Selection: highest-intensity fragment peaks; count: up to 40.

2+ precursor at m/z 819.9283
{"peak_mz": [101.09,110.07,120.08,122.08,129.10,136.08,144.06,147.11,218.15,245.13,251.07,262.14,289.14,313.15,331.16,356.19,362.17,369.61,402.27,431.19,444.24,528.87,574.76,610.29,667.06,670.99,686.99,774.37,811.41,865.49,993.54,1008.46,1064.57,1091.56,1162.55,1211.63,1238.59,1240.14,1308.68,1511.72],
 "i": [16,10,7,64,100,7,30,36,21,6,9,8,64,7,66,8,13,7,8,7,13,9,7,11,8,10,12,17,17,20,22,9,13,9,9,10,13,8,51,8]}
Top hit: KSDPFAQYAQTIAAK [99%]
Modifications: none
Chemical formula: C74H115N19O23
Calculated monoisotopic mass: 1637.8413 Da
Error: +0.4 ppm
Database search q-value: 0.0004
Stretches of unproven order: K1-D3, Y8-T11, I12-A13
Matched peaks: 120.08: Imm-F; 129.10: y1-18; 136.08: Imm-Y; 147.11: y1; 218.15: y2; 245.13: internal-PF; 313.15: b3-18; 331.16: b3; 402.27: y4; 431.19: internal-DPFA; 610.29: b11-18^2; 774.37: b7; 811.41: p-17^2; 865.49: y8; 993.54: y9; 1064.57: y10; 1211.63: y11; 1308.68: y12

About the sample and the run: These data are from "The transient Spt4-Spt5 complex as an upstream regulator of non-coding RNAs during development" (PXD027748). Source organism: Paramecium tetraurelia. The enzyme used for digestion was trypsin. Measured on Q Exactive.